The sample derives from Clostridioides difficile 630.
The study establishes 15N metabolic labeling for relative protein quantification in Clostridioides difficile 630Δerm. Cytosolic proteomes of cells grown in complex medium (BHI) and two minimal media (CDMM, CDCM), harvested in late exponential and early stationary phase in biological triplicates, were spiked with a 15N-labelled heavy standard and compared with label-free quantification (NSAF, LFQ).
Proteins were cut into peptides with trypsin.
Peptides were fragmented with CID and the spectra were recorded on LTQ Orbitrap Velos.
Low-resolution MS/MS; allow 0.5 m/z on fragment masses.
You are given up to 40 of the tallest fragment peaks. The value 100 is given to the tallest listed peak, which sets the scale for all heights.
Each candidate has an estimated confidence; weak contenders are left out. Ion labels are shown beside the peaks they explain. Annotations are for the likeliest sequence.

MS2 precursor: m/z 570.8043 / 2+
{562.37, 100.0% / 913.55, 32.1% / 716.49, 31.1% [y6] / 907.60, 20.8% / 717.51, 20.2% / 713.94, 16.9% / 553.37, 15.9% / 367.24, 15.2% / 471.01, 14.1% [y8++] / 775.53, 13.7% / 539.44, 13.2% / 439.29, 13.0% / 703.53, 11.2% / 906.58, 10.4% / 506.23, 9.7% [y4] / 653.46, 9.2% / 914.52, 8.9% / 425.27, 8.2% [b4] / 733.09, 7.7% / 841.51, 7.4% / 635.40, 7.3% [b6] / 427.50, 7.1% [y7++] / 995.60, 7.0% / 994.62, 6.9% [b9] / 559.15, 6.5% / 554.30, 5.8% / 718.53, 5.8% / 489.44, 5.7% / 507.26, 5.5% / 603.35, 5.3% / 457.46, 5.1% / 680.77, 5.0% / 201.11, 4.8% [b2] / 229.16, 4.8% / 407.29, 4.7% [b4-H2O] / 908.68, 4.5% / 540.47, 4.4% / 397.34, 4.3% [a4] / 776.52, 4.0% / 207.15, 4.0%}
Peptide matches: {"SLSHPLPFDK": "98%"}
Modifications: none
Molecular formula: C53H81N13O15
Error: -3.0 ppm
Share of listed intensity explained: 20%
Taxon: Clostridioides difficile